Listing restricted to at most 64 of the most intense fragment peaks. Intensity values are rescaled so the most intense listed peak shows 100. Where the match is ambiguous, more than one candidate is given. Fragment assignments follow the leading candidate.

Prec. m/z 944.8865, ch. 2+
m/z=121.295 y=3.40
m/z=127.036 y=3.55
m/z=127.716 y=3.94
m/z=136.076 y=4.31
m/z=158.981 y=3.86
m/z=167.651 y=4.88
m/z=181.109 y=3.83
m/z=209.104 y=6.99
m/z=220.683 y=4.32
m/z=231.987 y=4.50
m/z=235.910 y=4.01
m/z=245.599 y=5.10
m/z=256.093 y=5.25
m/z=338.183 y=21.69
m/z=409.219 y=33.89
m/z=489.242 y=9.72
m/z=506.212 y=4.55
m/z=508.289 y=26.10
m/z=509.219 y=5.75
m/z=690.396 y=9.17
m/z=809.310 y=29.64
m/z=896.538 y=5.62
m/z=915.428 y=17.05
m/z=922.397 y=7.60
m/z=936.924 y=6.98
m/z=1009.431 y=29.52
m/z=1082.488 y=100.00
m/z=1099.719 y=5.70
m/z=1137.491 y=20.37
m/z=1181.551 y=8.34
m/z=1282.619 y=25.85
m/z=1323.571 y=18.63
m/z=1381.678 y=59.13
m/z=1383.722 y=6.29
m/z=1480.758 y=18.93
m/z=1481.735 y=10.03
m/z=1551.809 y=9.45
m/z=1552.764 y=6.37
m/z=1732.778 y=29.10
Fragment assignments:
| m/z | ion |
|---|---|
| 809.310 | y7 |
| 922.397 | y8 |
| 1009.431 | y9 |
| 1323.571 | y11 |
| 1137.491 | b10 |
| 256.093 | b3-H2O |
| 136.076 | immonium Y |
Match: EGSYEWQSIGSDEMDR (confidence 0.90)
Formula: C78H113N21O32S; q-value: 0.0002; Protein: proline--tRNA ligase (LOC113505636, A0A7E5WVQ3); Species: Trichoplusia ni; Stretches of unproven order: E1-E5, W6-Q7, S11-R16

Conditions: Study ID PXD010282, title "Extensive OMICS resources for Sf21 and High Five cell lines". The study's record names Spodoptera frugiperda and Trichoplusia ni. The sample: strain: High Five; material: cells; extract: tryptic peptides, high pH reversed-phase prefractionated; method: MaxQuant Andromeda peak list, HCD FTMS. Proteins were proteolysed with trypsin. The peak lists were processed by MaxQuant, which moves fragments of known charge to their 1+ m/z.